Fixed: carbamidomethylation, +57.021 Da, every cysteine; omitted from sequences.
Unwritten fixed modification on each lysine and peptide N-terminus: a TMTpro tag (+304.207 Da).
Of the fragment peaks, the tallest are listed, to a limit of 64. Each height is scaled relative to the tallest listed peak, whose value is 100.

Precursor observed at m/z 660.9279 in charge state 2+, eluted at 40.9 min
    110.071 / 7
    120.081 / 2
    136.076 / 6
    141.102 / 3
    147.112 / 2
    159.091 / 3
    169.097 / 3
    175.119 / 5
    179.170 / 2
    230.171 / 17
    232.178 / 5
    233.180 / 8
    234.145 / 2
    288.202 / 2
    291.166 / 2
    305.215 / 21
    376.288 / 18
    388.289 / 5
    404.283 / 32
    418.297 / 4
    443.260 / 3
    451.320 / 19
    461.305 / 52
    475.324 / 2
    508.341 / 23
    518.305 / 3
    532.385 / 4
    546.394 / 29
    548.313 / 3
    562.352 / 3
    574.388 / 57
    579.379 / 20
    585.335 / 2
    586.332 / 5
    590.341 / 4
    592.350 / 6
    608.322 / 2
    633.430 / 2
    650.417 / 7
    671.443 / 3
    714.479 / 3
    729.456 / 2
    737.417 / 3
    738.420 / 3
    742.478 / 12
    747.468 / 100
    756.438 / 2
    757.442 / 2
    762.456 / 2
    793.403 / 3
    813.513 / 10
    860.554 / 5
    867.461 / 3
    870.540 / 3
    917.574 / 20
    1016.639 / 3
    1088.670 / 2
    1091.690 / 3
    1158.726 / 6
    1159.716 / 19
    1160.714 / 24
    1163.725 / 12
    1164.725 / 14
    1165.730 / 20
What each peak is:
141.102  int(PA-CO)
169.097  int(PA)
305.215  tag ion
376.288  a1
404.283  b1
451.320  y1
461.305  b2
508.341  y2
546.394  a3
562.352  y3-NH3
574.388  b3
579.379  y3
650.417  y4
671.443  b4
714.479  a5
742.478  b5
747.468  y5
813.513  b6
860.554  y6
870.540  b7
917.574  y7
Match: VGLPAAGK, 0.99
Elemental formula: C48[13C]14H107N11[15N]4O15; Theoretical neutral mass: 1319.8422 Da; Precursor mass error: -0.7 ppm; Backbone bonds with an ion: 7 of 7; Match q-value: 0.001; Measured neutral mass: 1319.841 Da; Termini: one end was not made by the enzyme; Stretches of unproven order: none

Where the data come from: Biological source: Homo sapiens. Conditions of this sample: material: cells. The peptides result from digestion with trypsin. For these spectra the fragmentation method was HCD.